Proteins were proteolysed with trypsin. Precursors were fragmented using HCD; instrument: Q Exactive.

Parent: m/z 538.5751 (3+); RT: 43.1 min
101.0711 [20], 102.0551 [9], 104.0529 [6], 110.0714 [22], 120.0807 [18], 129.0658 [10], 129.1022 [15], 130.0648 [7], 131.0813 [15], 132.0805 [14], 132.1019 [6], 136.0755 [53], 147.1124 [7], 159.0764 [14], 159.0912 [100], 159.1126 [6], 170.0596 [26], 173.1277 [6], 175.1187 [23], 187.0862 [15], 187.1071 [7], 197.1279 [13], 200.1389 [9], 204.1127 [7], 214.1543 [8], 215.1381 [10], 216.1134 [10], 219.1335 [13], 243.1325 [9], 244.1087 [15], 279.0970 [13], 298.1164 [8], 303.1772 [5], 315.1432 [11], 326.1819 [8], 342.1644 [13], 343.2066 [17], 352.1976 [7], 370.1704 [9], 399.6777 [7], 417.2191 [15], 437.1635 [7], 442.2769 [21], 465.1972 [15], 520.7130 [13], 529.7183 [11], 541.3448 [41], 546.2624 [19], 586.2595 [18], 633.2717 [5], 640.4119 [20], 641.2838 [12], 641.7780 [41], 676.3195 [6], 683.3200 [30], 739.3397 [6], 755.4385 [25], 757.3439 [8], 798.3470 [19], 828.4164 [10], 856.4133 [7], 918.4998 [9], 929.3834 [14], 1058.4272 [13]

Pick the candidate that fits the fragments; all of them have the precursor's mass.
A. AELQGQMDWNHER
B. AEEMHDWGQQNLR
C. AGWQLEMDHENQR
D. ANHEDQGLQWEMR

The answer is C, AGWQLEMDHENQR. b and y ions that find a matching peak: 1 for A, 1 for B, 15 for C and 1 for D.

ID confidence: 99%
Interpreted peaks: 101.07 a2; 102.06 Imm-E; 104.05 Imm-M; 110.07 Imm-H; 129.07 b2; 159.09 Imm-W; 175.12 y1; 215.14 int(LE-CO); 216.11 int(GW-CO); 243.13 int(LE); 244.11 int(GW); 303.18 y2; 315.14 b3; 342.16 y5²⁺; 399.68 y6²⁺; 417.22 y3; 465.20 y7²⁺; 520.71 y8-H2O²⁺; 529.72 y8²⁺; 546.26 y4; 586.26 y9²⁺; 641.28 y10-H2O²⁺; 641.78 y10-NH3²⁺; 683.32 y5; 798.35 y6; 929.38 y7; 1058.43 y8